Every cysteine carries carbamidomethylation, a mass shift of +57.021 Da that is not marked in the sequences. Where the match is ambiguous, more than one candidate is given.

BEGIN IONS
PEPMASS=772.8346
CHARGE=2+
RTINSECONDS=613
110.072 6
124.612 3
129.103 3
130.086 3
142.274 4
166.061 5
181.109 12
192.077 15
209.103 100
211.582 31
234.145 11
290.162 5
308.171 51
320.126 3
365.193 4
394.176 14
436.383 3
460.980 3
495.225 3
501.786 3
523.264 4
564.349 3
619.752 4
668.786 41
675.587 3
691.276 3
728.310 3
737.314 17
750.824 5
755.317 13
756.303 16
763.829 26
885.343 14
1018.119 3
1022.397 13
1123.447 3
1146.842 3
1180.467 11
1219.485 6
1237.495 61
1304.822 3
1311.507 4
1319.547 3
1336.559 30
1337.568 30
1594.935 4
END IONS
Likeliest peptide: AHVGGTHECTTCSK
Chance of being right: 0.99
Modified residues: only the fixed ones
Monoisotopic mass: 1543.6508 Da
Intensity explained: 81%
Precursor neutral mass: 1543.655 Da
Order not shown by the fragments: C9-T10, S13-K14
Ion assignments:
110.072  Imm-H
129.103  y1-H2O
130.086  y1-NH3
181.109  a2
209.103  b2
234.145  y2
290.162  b3-H2O
308.171  b3
365.193  b4
394.176  y3
495.225  y4
523.264  b6
668.786  y12²⁺
728.310  y13-H2O²⁺
737.314  y13²⁺
756.303  y6
763.829  precursor-H2O²⁺
885.343  y7
1022.397  y8
1123.447  y9
1180.467  y10
1219.485  y11-H2O
1237.495  y11
1311.507  b12
1319.547  y12-NH3
1336.559  y12
1337.568  y12 M+1

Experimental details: Source species: Homo sapiens. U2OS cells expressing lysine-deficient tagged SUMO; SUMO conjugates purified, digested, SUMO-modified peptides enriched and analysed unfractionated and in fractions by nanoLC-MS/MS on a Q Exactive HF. Enzyme: trypsin. Fragmentation by HCD.